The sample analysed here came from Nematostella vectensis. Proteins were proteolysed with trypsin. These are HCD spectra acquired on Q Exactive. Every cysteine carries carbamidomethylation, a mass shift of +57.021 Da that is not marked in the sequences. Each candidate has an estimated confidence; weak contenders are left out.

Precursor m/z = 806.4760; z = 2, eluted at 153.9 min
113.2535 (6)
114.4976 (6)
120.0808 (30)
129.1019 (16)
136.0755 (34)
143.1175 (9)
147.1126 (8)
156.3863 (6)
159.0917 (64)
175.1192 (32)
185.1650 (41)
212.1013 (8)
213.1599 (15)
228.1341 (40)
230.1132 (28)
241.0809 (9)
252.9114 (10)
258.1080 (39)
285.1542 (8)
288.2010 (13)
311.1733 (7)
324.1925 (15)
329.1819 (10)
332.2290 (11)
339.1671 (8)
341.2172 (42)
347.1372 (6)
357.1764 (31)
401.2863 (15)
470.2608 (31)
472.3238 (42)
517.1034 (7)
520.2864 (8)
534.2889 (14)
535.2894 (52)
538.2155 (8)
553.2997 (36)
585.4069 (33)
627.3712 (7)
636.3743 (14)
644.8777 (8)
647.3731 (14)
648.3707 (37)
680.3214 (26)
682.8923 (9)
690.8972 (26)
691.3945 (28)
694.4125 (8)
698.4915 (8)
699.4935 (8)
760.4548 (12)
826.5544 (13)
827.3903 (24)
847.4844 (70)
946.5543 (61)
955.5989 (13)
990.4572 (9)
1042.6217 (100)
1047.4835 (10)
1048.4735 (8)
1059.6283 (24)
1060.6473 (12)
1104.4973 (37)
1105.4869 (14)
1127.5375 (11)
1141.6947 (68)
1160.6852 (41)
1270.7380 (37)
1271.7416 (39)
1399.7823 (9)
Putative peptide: (pyro)-QIVQTLVSLLSDGKK (90%)
Chemical formula: C72H126N18O23; Theoretical neutral mass: 1610.9243 Da; Bonds covered: 11 of 14; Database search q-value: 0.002; Protein: Prosaposin (NEMVEDRAFT_v1g248018, A7SXX5); Precursor neutral mass: 1610.937 Da
Ion assignments:
ion	m/z
y10-NH3	1042.6217
y8	847.4844
y9	946.5543
b5-H2O	535.2894
y11	1160.6852
y12-H2O iso1	1271.7416
y12-H2O	1270.7380
b6-H2O	648.3707
b5	553.2997
y10	1059.6283
y1-H2O	129.1019
b3	324.1925
y5	534.2889
y6	647.3731
y7	760.4548
b10-H2O	1060.6473
y3	332.2290
VQT internal	329.1819
y12 2+	644.8777
y13 2+	694.4125
y1	147.1126
VQT-H2O internal	311.1733
Probably co-isolated: IVQEVSEQLIALLR, 2+, precursor 805.98. Ions: y1 175.1192, b2 213.1599, y2 288.2010, b3 341.2172, y3 401.2863, b4 470.2608, y4 472.3238, y5 585.4069, y6 698.4915, y7 826.5544, y8 955.5989, y10 1141.6947